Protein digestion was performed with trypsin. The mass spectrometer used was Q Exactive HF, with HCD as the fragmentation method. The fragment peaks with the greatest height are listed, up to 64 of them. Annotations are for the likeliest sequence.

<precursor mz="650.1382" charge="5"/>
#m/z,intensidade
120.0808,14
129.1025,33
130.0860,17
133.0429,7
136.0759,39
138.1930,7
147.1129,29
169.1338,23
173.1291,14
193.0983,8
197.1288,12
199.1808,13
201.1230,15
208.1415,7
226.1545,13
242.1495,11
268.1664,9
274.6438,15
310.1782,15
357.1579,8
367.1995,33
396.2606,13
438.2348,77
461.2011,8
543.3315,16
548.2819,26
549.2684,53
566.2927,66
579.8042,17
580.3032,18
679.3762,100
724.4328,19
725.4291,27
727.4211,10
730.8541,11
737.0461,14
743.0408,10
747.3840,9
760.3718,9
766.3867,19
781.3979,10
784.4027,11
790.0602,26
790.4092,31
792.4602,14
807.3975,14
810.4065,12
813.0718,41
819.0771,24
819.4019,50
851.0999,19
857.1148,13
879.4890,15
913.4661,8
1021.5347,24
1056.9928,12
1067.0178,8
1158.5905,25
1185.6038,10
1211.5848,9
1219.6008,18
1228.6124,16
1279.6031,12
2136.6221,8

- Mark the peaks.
  147.1129 (y1); 310.1782 (y2); 367.1995 (y3); 438.2348 (y4); 566.2927 (y5); 679.3762 (y6); 792.4602 (y7); 879.4890 (y8); 226.1545 (b2); 396.2606 (b4); 543.3315 (b5); 1021.5347 (b9); 1158.5905 (b10); 579.8042 (b10^2+); 766.3867 (b20^3+); 790.0602 (b21^3+); 819.0771 (b22^3+); 129.1025 (y1-H2O); 130.0860 (y1-NH3); 549.2684 (y5-NH3); 208.1415 (b2-H2O); 1219.6008 (b22-NH3^2+); 169.1338 (internal-PV-CO); 173.1291 (internal-SL-CO); 197.1288 (internal-PV); 201.1230 (internal-SL); 242.1495 (internal-LQ); 268.1664 (internal-PVA); 357.1579 (internal-PVC[Carbamidomethyl]); 120.0808 (imm F); 133.0429 (imm C(cam)); 136.0759 (imm Y); 580.3032 (b10^2+ isotope)

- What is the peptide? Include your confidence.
  KPVAFSDYIHPVC[Carbamidomethyl]LPDRETAASLLQAGYK
Chance of being right: 99%

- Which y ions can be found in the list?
  y1, y2, y3, y4, y5, y6, y7 and y8.

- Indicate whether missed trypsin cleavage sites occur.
  1, on the C-terminal side of R17.

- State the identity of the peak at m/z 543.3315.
  At m/z 543.3315: b5, corresponding to the first 5 residues (KPVAF), charge 1+.

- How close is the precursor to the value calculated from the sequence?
  Computed m/z 650.1381, giving +0.1 ppm error.